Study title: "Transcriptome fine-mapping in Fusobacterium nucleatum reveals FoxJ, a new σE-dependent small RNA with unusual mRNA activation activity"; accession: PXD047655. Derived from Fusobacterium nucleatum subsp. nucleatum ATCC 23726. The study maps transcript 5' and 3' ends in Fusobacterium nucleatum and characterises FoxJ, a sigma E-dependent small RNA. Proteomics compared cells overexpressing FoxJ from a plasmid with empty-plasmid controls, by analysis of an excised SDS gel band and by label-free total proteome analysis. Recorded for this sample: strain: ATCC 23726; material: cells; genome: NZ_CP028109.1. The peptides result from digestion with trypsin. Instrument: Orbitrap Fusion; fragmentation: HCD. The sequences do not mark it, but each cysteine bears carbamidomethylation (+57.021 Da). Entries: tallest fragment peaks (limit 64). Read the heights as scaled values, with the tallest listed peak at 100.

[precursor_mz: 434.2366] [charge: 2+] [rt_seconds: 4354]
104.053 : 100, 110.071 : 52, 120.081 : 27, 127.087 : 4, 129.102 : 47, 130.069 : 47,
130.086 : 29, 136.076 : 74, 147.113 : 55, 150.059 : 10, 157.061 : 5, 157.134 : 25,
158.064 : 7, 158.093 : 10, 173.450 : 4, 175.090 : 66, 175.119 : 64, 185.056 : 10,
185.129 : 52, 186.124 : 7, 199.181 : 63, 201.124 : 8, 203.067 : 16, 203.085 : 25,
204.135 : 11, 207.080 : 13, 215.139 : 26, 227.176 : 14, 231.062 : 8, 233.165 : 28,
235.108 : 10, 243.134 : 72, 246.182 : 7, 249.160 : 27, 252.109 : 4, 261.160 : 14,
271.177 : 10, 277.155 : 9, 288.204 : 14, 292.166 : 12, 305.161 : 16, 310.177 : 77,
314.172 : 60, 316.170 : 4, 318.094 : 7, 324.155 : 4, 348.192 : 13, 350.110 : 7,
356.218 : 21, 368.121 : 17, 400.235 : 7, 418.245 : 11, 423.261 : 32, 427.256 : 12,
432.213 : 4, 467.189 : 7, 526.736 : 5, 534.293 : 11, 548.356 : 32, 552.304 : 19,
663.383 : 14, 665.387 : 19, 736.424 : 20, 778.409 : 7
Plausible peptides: {"MALELYK": 0.99}
Calculated mass: 866.4572 Da
Precursor error: +1.7 ppm
Intensity explained: 45%
Backbone bonds with an ion: 6 of 6
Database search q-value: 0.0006
Observed mass: 866.459 Da
Order not shown by the fragments: none
Fragment matches: y(1) = 147.113, y(2) = 310.177, y(3) = 423.261, y(4) = 552.304, y(5) = 665.387, y(6) = 736.424, b(2) = 203.085, b(3) = 316.170, y(1)-H2O = 129.102, y(1)-NH3 = 130.086, y(2)-H2O = 292.166, y(4)-H2O = 534.293, a(2) = 175.090, internal-ALE = 314.172, internal-LEL = 356.218, internal-ALEL = 427.256, imm M = 104.053, imm Y = 136.076